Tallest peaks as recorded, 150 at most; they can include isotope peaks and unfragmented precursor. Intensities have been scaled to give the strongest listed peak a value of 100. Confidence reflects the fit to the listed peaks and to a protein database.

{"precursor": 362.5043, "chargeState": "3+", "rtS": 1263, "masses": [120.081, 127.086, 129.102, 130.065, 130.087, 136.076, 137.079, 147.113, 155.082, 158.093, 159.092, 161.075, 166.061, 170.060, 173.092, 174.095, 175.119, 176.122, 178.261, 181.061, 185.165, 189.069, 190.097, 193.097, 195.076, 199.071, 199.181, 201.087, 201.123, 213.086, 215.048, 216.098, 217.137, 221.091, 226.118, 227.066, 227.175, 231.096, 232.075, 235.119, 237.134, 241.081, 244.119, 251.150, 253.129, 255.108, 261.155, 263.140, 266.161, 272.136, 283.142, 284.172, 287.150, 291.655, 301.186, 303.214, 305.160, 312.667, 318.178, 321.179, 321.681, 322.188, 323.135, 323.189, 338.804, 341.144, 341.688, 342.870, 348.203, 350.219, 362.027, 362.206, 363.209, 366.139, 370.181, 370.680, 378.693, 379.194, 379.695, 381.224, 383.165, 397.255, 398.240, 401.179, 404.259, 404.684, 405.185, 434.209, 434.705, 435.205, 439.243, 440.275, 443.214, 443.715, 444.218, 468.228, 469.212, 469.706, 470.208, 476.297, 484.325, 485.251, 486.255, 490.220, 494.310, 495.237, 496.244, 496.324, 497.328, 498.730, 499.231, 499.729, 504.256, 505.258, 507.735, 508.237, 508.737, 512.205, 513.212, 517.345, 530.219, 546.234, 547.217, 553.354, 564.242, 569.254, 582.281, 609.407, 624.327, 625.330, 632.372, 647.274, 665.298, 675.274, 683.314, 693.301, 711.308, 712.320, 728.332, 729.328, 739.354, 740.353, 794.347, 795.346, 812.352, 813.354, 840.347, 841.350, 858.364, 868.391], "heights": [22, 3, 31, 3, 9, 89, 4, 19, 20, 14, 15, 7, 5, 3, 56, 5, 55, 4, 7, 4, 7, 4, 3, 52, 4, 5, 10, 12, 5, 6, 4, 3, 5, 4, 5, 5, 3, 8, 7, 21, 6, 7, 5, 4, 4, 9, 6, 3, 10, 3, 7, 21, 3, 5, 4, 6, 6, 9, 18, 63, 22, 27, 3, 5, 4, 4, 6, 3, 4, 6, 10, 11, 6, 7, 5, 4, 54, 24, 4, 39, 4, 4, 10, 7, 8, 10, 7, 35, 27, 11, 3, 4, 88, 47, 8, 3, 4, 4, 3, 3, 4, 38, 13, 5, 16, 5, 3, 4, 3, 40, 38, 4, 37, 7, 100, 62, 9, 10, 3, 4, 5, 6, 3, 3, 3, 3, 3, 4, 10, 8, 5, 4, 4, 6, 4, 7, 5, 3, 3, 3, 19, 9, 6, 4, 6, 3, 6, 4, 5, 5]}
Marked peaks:
y1+ +R: 175.12
y2+ +F: 322.19
y3+ +Y: 485.25
y4++ +R: 321.18
y5++ +D: 378.69
y6++ +E: 443.21
y7++ +E: 507.74
b2+ +AE: 201.09
y1-NH3+: 158.09
y2-NH3+: 305.16
y3-NH3+: 468.23
y4-NH3+: 624.33
y4-NH3++: 312.67
y5-NH3+: 739.35
y5-NH3++: 370.18
y6-NH3+: 868.39
y6-H2O++: 434.21
y6-NH3++: 434.71
y7-H2O++: 498.73
a2+: 173.09
internal DR: 272.14
internal EDR-H2O: 383.17
internal EDR: 401.18
internal EEDR: 530.22
internal EDRY: 564.24
Imm-F: 120.08
Imm-Y: 136.08
Imm-Y isotope: 137.08
a2+ isotope: 174.10
y1+ isotope: 176.12
y4++ isotope: 321.68
y2+ isotope: 323.19
y5-NH3++ isotope: 370.68
y5++ isotope: 379.19
y5++ 2nd isotope: 379.70
y6-NH3++ isotope: 435.21
y6++ isotope: 443.72
y6++ 2nd isotope: 444.22
y3+ isotope: 486.26
y7-H2O++ isotope: 499.23
y7-H2O++ 2nd isotope: 499.73
y7++ isotope: 508.24
y7++ 2nd isotope: 508.74
y4-NH3+ isotope: 625.33
y5-NH3+ isotope: 740.35
Candidate: AEEDRYFR
ID confidence: confident, 99%
Calculated mass: 1084.4938 Da
Precursor mass error: -2.5 ppm
Matched intensity: 58%
Bond coverage: 7 of 7
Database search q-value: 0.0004
Taxon: Mus musculus
Measured neutral mass: 1084.491 Da
Residues whose order the peaks leave open: none

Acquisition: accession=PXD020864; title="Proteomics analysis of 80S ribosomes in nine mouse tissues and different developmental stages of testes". The sample under study is from Mus musculus. Experimental condition: material: kidney; time: adult; extract: 80S ribosome (monosome) proteins. The protease used was trypsin. Precursors were fragmented using HCD; instrument: Orbitrap Fusion Lumos.